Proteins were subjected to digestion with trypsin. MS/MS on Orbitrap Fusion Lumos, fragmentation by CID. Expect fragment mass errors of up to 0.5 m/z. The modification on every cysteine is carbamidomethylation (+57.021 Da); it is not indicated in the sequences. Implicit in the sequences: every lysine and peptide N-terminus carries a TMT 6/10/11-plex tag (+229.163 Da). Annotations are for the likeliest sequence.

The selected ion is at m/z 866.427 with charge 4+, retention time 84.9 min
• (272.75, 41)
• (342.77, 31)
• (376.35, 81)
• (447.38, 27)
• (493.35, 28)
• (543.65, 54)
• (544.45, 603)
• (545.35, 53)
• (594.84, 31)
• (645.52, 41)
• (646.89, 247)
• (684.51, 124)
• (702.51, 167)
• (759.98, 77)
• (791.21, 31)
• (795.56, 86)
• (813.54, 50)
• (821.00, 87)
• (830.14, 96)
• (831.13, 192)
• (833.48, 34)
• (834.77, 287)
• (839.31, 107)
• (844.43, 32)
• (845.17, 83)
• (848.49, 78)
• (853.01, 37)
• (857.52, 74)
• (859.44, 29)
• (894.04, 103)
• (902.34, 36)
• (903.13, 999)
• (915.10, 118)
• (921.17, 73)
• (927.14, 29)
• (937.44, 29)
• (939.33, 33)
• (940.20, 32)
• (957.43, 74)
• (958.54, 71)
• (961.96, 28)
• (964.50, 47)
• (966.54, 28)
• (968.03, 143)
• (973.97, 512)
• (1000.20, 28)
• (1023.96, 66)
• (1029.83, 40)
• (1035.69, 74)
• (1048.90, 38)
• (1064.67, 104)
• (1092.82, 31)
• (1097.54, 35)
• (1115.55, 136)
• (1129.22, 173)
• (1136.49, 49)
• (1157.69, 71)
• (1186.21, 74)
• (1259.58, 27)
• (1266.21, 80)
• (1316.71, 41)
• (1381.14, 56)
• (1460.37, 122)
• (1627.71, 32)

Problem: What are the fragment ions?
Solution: 376.35 is y1+, 447.38 is y2+, 544.45 is y3+, 272.75 is y3++, 645.52 is y4+, 702.51 is y5+, 830.14 is y14++, 937.44 is y17++, 966.54 is b7+, 1136.49 is b9+, 646.89 is b10++, 759.98 is b12++, 795.56 is b13++, 831.13 is b14++, 859.44 is b15++, 903.13 is b16++, 1000.20 is b18++, 1064.67 is b19++, 1129.22 is b20++, 1157.69 is b21++, 1186.21 is b22++, 1266.21 is b23++, 1316.71 is b24++, 1381.14 is b25++, 1460.37 is b27++, 684.51 is y5-H2O+, 813.54 is y6-H2O+, 894.04 is b16-H2O++, 545.35 is y3+ M+1

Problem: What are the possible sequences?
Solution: SSFNVSDVARPEAAGSPPEEGGCTEGTPAK
P(correct): 99%